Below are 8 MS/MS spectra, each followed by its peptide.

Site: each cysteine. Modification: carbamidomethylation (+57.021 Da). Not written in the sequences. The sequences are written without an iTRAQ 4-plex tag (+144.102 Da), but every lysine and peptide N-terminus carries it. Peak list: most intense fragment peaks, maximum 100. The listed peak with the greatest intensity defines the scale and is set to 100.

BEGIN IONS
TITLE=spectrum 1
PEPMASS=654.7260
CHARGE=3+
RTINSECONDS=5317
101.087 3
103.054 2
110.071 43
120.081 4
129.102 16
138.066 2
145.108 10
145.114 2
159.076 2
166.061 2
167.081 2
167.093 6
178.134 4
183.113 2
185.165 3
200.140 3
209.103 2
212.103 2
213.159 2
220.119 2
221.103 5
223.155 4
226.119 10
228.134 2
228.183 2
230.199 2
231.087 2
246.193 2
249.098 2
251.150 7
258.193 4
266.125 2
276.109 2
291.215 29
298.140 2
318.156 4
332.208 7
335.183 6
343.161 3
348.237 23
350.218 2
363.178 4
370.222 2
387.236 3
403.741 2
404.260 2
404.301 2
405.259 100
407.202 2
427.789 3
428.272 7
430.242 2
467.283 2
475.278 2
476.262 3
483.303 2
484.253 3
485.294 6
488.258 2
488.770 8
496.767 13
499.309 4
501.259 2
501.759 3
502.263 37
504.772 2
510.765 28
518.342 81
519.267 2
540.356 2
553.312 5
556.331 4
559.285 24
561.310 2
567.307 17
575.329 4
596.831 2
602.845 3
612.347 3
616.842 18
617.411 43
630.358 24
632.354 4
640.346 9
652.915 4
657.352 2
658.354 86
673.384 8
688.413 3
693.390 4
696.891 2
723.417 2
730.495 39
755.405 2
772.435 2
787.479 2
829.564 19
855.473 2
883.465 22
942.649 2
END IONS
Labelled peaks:
291.22 y(1)
348.24 y(2)
405.26 y(3)
518.34 y(4)
617.41 y(5)
730.50 y(6)
829.56 y(7)
942.65 y(8)
540.36 y(9) 2+
652.92 y(11) 2+
258.19 b(1)
387.24 b(2)
502.26 b(3)
559.29 b(4)
658.35 b(5)
755.41 b(6)
883.47 b(7)
510.77 b(8) 2+
567.31 b(9) 2+
616.84 b(10) 2+
673.38 b(11) 2+
484.25 b(3)-H2O
640.35 b(5)-H2O
501.76 b(8)-H2O 2+
230.20 a(1)
630.36 a(5)
855.47 a(7)
185.17 internal LV-CO
213.16 internal LV
223.16 internal HL-CO
226.12 internal PQ
228.13 internal LGG
251.15 internal HL
266.13 internal QH
350.22 internal HLV
363.18 internal PQH
476.26 internal PQHL
575.33 internal PQHLV
688.41 internal PQHLVL
110.07 H immonium
145.11 cleaved tag
Proposed peptide: IEDGVPQHLVLVLGGK
Reliability: 0.99
Not ruled out: none close
PTMs: only the fixed ones
Mass error: +0.4 ppm
Source protein: Collagen alpha-3(VI) chain (COL6A3, P12111)
Residues: 1536-1551

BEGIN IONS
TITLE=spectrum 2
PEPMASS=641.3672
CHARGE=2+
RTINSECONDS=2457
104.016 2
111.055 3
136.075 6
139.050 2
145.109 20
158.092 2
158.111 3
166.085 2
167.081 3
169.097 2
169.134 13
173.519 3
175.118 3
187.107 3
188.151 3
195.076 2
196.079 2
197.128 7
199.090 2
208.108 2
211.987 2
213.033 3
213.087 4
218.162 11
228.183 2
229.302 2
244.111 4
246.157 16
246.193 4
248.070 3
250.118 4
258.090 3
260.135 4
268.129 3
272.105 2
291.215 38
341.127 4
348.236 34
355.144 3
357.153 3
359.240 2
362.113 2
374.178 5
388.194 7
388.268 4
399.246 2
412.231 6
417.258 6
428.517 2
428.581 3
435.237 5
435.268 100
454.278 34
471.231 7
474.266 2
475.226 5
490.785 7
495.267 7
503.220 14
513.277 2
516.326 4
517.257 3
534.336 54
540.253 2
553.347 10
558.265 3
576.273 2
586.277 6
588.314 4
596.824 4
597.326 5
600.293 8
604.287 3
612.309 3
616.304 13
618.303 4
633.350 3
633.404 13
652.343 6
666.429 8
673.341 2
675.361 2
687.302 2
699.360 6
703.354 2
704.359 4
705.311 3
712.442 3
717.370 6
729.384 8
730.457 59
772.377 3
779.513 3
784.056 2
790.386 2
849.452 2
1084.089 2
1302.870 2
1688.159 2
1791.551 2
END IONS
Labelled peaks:
291.22 y(1)
454.28 y(2)
553.35 y(3)
666.43 y(4)
779.51 y(5)
260.14 b(1)
374.18 b(2)
503.22 b(3)
616.30 b(4)
729.38 b(5)
357.15 b(2)-NH3
475.23 a(3)
588.31 a(4)
136.08 Y immonium
145.11 cleaved tag
Proposed peptide: DNELLVYK
Reliability: 0.99
Not ruled out: none close
PTMs: only the fixed ones
Mass error: -1.7 ppm
Source protein: Serum amyloid P-component (APCS, P02743)
Residues: 77-84

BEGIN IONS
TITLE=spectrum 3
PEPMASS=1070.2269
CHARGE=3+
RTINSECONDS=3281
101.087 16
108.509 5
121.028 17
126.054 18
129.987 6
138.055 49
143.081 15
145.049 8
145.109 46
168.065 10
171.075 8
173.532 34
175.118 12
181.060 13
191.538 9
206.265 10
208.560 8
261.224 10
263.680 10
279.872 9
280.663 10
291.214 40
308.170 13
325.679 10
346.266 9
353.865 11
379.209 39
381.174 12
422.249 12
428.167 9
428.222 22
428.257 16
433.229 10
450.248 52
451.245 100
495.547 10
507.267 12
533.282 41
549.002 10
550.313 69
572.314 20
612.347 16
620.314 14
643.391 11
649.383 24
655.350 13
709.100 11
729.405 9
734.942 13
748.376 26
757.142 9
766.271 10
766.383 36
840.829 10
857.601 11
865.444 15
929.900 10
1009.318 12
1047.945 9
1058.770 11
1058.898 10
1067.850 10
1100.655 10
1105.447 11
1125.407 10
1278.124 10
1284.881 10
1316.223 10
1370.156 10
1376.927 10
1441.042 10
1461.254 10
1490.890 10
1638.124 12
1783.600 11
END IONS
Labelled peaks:
291.21 y(1)
451.25 y(2)
550.31 y(3)
649.38 y(4)
308.17 b(1)
379.21 b(2)
450.25 b(3)
766.38 b(6)
533.28 b(4)-H2O
620.31 b(5)-H2O
748.38 b(6)-H2O
422.25 a(3)
572.31 internal PSKD
145.11 cleaved tag
Proposed peptide: YAATSQVLLPSKDVMQGTDEHVVCK
Reliability: 0.90
Not ruled out: none close
PTMs: only the fixed ones
Mass error: -1.4 ppm
Source protein: Immunoglobulin heavy constant mu (IGHM, P01871)
Residues: 65-89

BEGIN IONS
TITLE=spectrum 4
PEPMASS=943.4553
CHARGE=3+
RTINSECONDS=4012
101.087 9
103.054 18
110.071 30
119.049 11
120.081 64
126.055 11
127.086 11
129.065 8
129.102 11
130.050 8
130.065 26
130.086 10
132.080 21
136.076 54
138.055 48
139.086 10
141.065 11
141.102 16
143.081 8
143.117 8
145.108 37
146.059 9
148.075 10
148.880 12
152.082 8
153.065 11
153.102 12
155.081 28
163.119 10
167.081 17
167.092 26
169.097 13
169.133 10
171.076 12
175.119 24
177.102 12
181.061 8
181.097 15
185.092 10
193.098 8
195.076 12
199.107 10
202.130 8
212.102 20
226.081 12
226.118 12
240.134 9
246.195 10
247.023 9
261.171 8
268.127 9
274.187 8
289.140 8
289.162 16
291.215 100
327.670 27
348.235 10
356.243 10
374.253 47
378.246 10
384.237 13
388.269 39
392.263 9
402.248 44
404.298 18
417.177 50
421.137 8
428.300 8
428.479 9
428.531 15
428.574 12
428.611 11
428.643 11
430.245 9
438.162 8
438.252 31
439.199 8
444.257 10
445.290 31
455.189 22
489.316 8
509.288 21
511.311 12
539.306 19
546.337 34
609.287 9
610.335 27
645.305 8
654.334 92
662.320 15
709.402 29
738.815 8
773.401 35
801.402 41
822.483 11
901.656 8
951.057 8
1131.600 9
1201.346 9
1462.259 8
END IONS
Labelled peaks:
291.22 y(1)
438.25 y(2)
509.29 y(3)
610.34 y(4)
773.40 y(5)
202.13 b(1)
289.16 b(2)
402.25 b(3)
539.31 b(4)
654.33 b(5)
327.67 b(5) 2+
801.40 b(6)
609.29 b(10) 2+
274.19 y(1)-NH3
445.29 y(3)-CH4SO
546.34 y(4)-CH4SO
709.40 y(5)-CH4SO
822.48 y(6)-CH4SO
384.24 b(3)-H2O
261.17 a(2)
374.25 a(3)
511.31 a(4)
417.18 internal DFPG
455.19 internal DPNQ
110.07 H immonium
120.08 F immonium
136.08 Y immonium
145.11 cleaved tag
Proposed peptide: GSIHDFPGFDPNQDAEALYTAM(ox)K
Reliability: 0.99
Not ruled out: none close
PTMs: oxidation on M22
Mass error: +2.6 ppm
Source protein: Annexin A6 (ANXA6, P08133)
Residues: 12-34

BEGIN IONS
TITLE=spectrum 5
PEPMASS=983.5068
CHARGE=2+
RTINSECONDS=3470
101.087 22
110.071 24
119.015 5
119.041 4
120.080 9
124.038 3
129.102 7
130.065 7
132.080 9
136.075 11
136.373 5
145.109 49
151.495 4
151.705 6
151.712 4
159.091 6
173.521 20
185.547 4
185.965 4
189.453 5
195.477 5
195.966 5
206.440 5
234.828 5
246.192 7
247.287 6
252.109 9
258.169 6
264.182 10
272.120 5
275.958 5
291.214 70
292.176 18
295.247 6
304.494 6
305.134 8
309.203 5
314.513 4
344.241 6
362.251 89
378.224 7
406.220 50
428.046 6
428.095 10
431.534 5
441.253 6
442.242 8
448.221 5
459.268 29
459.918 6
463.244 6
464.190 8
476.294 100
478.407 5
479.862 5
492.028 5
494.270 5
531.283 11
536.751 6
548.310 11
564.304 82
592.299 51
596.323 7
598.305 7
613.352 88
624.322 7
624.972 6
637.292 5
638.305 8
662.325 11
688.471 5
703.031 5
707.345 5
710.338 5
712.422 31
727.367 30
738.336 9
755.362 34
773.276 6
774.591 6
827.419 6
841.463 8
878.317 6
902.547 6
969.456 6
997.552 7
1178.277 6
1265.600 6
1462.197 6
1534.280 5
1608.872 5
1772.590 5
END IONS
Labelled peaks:
291.21 y(1)
362.25 y(2)
476.29 y(3)
613.35 y(4)
712.42 y(5)
841.46 y(6)
997.55 y(8)
292.18 b(1)
406.22 b(2)
592.30 b(3)
755.36 b(4)
969.46 b(6)
344.24 y(2)-H2O
459.27 y(3)-NH3
596.32 y(4)-NH3
738.34 b(4)-NH3
264.18 a(1)
378.22 a(2)
564.30 a(3)
727.37 a(4)
252.11 internal HN
464.19 internal NWY
110.07 H immonium
120.08 F immonium
136.08 Y immonium
159.09 W immonium
145.11 cleaved tag
Proposed peptide: FNWYVDGVEVHNAK
Reliability: 0.99
Not ruled out: none close
PTMs: only the fixed ones
Mass error: +0.1 ppm

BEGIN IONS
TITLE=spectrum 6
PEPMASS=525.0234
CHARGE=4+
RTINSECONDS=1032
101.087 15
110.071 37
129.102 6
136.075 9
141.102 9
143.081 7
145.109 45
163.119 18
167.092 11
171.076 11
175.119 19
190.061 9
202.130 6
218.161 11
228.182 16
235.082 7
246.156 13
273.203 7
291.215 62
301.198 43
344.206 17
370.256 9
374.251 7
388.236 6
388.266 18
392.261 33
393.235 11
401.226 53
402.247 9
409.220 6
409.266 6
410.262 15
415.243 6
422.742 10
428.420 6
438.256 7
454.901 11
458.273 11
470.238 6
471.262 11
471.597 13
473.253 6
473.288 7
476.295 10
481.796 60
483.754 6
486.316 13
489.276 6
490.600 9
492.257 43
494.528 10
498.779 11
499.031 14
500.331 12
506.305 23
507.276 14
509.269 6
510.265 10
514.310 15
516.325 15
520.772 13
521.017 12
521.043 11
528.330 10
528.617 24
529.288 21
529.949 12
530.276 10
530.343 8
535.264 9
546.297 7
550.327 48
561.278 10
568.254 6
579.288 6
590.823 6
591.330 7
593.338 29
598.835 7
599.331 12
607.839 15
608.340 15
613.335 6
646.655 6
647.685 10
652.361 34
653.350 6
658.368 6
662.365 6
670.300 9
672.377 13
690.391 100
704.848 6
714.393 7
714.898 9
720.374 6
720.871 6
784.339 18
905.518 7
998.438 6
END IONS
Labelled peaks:
291.22 y(1)
392.26 y(2)
506.31 y(3)
593.34 y(4)
690.39 y(5)
481.80 y(6) 2+
550.33 y(7) 2+
607.84 y(8) 2+
714.39 y(10) 2+
529.95 y(11) 3+
246.16 b(1)
409.22 b(2)
510.27 b(3)
670.30 b(4)
784.34 b(5)
998.44 b(7)
568.25 b(8) 2+
273.20 y(1)-H2O
374.25 y(2)-H2O
489.28 y(3)-NH3
672.38 y(5)-H2O
473.29 y(6)-NH3 2+
598.84 y(8)-H2O 2+
599.33 y(8)-NH3 2+
492.26 b(3)-H2O
218.16 a(1)
520.77 precursor-NH3 4+
370.26 internal KP
410.26 internal HK
110.07 H immonium
136.08 Y immonium
145.11 cleaved tag
608.34 y(8) 2+ iso1
714.90 y(10) 2+ iso1
Proposed peptide: TYTCNVDHKPSNTK
Reliability: 0.99
Not ruled out: none close
PTMs: only the fixed ones
Mass error: -2.0 ppm

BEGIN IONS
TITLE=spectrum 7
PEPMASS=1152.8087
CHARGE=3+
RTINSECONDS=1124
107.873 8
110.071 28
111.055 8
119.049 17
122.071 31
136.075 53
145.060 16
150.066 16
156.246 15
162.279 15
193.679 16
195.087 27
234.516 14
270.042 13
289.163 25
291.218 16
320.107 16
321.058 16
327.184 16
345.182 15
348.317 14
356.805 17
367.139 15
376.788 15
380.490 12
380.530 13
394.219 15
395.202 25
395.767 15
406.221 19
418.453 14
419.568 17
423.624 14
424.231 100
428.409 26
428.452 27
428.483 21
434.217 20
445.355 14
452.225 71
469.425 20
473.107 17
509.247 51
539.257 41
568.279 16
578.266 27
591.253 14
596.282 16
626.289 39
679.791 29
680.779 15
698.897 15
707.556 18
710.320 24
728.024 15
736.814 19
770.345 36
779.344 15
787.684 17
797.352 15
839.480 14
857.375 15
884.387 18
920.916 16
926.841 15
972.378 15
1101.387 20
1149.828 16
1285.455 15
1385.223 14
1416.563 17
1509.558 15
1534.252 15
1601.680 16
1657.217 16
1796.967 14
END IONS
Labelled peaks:
395.20 y(3)
539.26 y(5)
626.29 y(6)
770.35 y(8)
857.38 y(9)
679.79 y(14) 2+
736.81 y(16) 2+
289.16 b(2)
452.23 b(3)
509.25 b(4)
596.28 b(5)
710.32 b(7)
797.35 b(8)
884.39 b(9)
434.22 b(3)-H2O
578.27 b(5)-H2O
779.34 b(8)-H2O
424.23 a(3)
145.06 internal GS
195.09 internal GH
110.07 H immonium
136.08 Y immonium
Proposed peptide: GSYGSGGSSYGSGGGSYGSGGGGGGHGSYGSGSSSGGYR
Reliability: 0.90
Not ruled out: none close
PTMs: only the fixed ones
Mass error: +0.4 ppm
Source protein: Keratin, type II cytoskeletal 1 (KRT1, P04264)
Residues: 550-588

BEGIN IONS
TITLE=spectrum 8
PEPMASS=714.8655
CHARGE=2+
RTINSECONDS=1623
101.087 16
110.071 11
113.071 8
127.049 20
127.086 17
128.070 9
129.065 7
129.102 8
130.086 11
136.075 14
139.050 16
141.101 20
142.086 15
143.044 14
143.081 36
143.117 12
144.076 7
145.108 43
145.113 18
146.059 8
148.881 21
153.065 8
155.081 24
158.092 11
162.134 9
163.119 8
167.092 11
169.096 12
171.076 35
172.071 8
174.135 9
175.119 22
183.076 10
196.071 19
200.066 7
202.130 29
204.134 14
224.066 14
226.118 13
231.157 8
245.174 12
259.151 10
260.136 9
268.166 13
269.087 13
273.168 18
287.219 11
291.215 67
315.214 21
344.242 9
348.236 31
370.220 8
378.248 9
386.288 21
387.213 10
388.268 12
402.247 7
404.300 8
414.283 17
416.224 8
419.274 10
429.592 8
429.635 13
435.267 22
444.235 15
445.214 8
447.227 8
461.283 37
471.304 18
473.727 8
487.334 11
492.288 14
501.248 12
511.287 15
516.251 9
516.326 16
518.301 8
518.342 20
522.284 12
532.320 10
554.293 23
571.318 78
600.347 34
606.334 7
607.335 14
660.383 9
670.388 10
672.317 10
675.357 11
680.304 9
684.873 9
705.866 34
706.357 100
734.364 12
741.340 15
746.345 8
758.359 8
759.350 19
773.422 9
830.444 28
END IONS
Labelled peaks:
175.12 y(1)
571.32 y(5)
670.39 y(6)
273.17 b(1)
387.21 b(3)
444.24 b(4)
501.25 b(5)
672.32 b(8)
759.35 b(9)
158.09 y(1)-NH3
554.29 y(5)-NH3
741.34 b(9)-H2O
245.17 a(1)
705.87 precursor-H2O 2+
706.36 precursor-NH3 2+
172.07 internal GGG
268.17 internal PGI
145.11 cleaved tag
Proposed peptide: QGGGGGGGSVPGIER
Reliability: 0.99
Not ruled out: none close
PTMs: only the fixed ones
Mass error: -5.2 ppm
Source protein: Heterogeneous nuclear ribonucleoprotein M (HNRNPM, P52272)
Residues: 389-403

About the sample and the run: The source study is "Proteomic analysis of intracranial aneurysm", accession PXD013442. organism=Homo sapiens. Pooled tissue disrupted in liquid nitrogen, lysed in 0.5% SDS/100 mM TEAB, BCA assay; serum pooled and depleted with MARS-14 column; iTRAQ labelling; LC-MS/MS on LTQ Orbitrap. Sample details: material: brain vessel tissue; groups in itraq mix: control and three intracranial aneurysm subgroups (pooled). enzyme=trypsin. MS2 spectra: HCD, acquired on LTQ Orbitrap.